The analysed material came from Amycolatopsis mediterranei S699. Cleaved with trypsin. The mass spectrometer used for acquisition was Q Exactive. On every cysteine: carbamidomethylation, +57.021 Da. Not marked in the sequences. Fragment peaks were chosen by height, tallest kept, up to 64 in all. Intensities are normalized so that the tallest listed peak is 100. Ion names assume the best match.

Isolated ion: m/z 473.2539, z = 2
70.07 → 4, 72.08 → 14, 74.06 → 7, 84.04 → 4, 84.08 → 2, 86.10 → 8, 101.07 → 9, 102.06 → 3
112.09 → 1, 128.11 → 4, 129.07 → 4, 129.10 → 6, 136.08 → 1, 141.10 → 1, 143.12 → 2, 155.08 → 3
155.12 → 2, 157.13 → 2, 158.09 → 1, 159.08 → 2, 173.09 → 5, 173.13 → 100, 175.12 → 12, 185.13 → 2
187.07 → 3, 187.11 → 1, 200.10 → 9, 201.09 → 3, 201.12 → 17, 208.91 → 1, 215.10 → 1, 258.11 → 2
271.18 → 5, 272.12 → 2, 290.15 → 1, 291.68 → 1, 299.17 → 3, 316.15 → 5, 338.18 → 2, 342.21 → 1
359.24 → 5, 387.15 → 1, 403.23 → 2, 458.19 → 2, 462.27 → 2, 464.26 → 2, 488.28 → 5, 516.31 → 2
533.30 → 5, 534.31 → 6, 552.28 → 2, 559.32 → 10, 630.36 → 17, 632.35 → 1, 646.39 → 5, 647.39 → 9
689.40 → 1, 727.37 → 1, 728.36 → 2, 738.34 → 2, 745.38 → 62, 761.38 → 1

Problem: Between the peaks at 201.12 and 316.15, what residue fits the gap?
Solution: Observed difference: 115.03. Matching residue: aspartate (D). Residue mass: 115.03.

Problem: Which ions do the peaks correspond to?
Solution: y1 +R (175.12), y3 +AL (359.24), y4 +E (488.28), y5 +A (559.32), y6 +A (630.36), y7 +D (745.38), b2 +TV (201.12), b3 +D (316.15), y1-NH3 (158.09), y2-NH3 (271.18), y3-NH3 (342.21), y7-H2O (727.37), y7-NH3 (728.36), a1 (74.06), a2 (173.13), internal AL-CO (157.13), internal DA-CO (159.08), internal AL (185.13), internal DA (187.07), internal VD-CO (187.11), internal VD (215.10), internal DAA (258.11), internal AAE (272.12), internal DAAE (387.15), immonium V (72.08), immonium E-H2O (84.04), immonium L/I (86.10), immonium E (102.06), immonium R-NH3 (112.09)

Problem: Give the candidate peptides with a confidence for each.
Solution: TVDAAEALR
Probability correct: 99%
Likely interfering peptide: GAAVIAVTSR, charge 2, m/z 472.78; its peaks: b2 (129.07), b3 (200.10), b4 (299.17), y4 (462.27), y5 (533.30), y6 (646.39)